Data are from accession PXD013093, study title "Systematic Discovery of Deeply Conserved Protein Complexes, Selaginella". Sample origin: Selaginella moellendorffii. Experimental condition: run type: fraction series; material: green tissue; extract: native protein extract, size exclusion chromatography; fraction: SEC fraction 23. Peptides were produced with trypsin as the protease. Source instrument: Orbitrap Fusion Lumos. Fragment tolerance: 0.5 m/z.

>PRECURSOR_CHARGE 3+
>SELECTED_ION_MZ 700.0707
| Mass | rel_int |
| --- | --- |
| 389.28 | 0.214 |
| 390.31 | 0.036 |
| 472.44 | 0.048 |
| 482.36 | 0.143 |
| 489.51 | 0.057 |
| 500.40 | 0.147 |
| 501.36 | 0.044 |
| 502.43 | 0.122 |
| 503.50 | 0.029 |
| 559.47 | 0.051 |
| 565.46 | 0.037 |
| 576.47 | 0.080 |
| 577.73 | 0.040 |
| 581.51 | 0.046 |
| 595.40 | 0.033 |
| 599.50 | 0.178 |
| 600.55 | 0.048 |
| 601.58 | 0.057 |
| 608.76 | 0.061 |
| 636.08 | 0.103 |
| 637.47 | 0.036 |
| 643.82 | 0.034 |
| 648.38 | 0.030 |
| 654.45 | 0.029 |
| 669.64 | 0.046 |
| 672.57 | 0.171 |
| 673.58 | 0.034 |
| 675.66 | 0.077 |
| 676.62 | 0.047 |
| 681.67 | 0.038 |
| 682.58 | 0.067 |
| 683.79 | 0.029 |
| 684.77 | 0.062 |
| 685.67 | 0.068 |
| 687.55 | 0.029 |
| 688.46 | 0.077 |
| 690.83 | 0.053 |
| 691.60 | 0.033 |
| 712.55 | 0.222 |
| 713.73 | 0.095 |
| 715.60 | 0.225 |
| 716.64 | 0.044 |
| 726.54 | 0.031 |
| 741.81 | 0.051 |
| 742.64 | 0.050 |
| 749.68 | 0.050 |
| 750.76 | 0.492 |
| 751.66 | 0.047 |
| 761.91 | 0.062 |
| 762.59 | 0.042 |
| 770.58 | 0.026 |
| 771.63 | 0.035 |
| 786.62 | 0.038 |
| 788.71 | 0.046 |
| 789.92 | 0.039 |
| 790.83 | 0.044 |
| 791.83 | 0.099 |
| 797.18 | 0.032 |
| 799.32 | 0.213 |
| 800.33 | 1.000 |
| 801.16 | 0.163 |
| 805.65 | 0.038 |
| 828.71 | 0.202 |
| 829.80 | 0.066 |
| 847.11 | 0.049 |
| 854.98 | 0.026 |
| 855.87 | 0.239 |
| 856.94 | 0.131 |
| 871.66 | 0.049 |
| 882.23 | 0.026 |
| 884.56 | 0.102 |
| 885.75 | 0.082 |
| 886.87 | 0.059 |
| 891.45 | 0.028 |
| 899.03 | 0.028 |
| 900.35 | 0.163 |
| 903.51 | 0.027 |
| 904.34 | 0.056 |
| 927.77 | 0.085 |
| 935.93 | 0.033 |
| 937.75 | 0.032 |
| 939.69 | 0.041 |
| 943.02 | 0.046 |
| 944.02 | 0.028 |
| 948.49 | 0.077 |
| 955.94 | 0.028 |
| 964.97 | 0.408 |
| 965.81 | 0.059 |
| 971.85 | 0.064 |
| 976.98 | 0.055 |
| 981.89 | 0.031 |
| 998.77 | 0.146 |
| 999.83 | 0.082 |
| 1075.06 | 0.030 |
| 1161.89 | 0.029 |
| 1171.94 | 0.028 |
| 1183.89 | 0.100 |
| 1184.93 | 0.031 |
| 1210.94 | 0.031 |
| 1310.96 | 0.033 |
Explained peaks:
y4	389.28
y5 +L	502.43
y6 +V	601.58
y7 +N	715.60
y8 +L	828.71
y9 +V	927.77
y11 +SF	1161.89
y15 2+	750.76
y16 2+ +V	800.33
y18 2+ +SL	900.35
y19 2+ +E	964.97
b5	500.40
b6 +V	599.50
b7 +L	712.55
b10 +PGA	937.75
b13 2+ +SFV	636.08
b16 2+ +LNV	799.32
b17 2+ +L	855.87
b5-H2O	482.36
y4 iso1	390.31
b5 iso1	501.36
y5 iso1	503.50
b6 iso1	600.55
b7 iso1	713.73
y7 iso1	716.64
y8 iso1	829.80
Peptide: AVESLVLPGASFVLNVLGQGK
Confidence: confident, 99%
PTMs: none
Chemical formula: C96H160N24O28
Calculated monoisotopic mass: 2097.1834 Da
Precursor error: +3.3 ppm
Share of listed intensity explained: 54%
Backbone bonds with an ion: 12 of 20
Precursor neutral mass: 2097.190 Da
Order not fixed by the main ion series: A1-V2, S4-L5, P8-A10, S11-F12, G18-K21